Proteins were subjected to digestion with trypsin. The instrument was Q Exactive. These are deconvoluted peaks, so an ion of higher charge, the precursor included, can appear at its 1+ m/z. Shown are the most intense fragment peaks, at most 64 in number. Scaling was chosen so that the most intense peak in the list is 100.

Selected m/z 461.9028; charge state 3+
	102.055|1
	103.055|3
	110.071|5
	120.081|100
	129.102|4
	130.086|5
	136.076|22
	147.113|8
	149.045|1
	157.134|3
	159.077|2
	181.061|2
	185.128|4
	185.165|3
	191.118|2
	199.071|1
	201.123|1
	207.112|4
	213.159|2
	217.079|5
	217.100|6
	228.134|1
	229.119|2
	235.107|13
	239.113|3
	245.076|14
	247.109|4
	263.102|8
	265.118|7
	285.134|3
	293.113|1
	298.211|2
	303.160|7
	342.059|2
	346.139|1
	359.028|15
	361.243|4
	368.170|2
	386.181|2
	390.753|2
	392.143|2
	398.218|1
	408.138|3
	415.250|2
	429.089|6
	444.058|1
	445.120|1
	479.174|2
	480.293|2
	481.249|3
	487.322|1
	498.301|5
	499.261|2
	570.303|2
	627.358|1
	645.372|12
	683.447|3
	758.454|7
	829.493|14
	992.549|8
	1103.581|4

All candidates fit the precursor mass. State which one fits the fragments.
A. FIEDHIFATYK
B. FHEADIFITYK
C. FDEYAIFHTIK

The answer is C.

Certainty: very high
Identified fragments:
147.113	y1
361.243	y3
498.301	y4
645.372	y5
758.454	y6
829.493	y7
415.250	y7²⁺
992.549	y8
263.102	b2
392.143	b3
129.102	y1-H2O
130.086	y1-NH3
480.293	y4-H2O
627.358	y5-H2O
1103.581	y9-H2O
235.107	a2
157.134	internal AI-CO
185.128	internal AI
217.079	internal DE-CO
239.113	internal HT
245.076	internal DE
265.118	internal EY-CO
285.134	internal FH
293.113	internal EY
368.170	internal FHT-H2O
386.181	internal FHT
398.218	internal IFH
408.138	internal DEY
479.174	internal DEYA
102.055	immonium E
110.071	immonium H
120.081	immonium F
136.076	immonium Y